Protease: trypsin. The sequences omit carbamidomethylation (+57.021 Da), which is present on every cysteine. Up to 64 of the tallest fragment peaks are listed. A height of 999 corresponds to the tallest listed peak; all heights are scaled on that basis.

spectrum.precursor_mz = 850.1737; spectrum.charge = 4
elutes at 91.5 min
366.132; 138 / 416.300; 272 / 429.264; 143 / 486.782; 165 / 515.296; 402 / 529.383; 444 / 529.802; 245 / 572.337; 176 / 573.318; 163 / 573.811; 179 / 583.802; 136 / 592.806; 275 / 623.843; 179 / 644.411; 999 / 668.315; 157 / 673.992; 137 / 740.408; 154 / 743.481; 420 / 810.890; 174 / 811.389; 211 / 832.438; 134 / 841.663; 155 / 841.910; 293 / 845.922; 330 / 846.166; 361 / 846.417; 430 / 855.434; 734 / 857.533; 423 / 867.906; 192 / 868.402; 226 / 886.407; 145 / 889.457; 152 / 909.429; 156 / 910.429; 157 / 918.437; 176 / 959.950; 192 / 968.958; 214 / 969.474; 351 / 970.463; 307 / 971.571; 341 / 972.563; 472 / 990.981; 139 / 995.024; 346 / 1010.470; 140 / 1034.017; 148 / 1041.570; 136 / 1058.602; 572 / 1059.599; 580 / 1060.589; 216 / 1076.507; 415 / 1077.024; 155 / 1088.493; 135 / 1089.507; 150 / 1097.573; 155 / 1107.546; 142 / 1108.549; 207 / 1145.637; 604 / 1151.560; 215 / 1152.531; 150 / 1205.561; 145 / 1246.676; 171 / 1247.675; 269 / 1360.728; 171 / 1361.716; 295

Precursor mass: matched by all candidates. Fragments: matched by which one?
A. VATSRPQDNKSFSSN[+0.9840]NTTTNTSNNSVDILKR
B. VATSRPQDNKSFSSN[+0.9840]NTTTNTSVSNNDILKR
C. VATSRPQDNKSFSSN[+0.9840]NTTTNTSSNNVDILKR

Choice C, VATSRPQDNKSFSSN[+0.9840]NTTTNTSSNNVDILKR. b and y ions matched: 26 for A, 25 for B and 29 for C.

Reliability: 90%
Annotation:
- 416.300: y3
- 429.264: y7^2
- 515.296: b5
- 529.383: y4
- 529.802: y9^2
- 573.318: y10^2
- 583.802: b11-H2O^2
- 592.806: b11^2
- 623.843: y11^2
- 644.411: y5
- 740.408: b7
- 743.481: y6
- 810.890: b15^2
- 811.389: b15^2 isotope
- 832.438: y15^2
- 845.922: p-NH3^4
- 846.166: p-NH3^4 isotope
- 846.417: p-NH3^4 2nd isotope
- 855.434: b8
- 857.533: y7
- 867.906: b16^2
- 868.402: b16^2 isotope
- 889.457: y16^2
- 909.429: b17-H2O^2
- 918.437: b17^2
- 959.950: b18-H2O^2
- 968.958: b18^2
- 969.474: b9
- 971.571: y8
- 1010.470: b19-H2O^2
- 1034.017: y19^2
- 1041.570: y9-NH3
- 1058.602: y9
- 1059.599: y9 isotope
- 1076.507: b20^2
- 1097.573: b10
- 1107.546: y20^2
- 1145.637: y10
- 1205.561: b23-NH3^2
- 1246.676: y11
- 1360.728: y12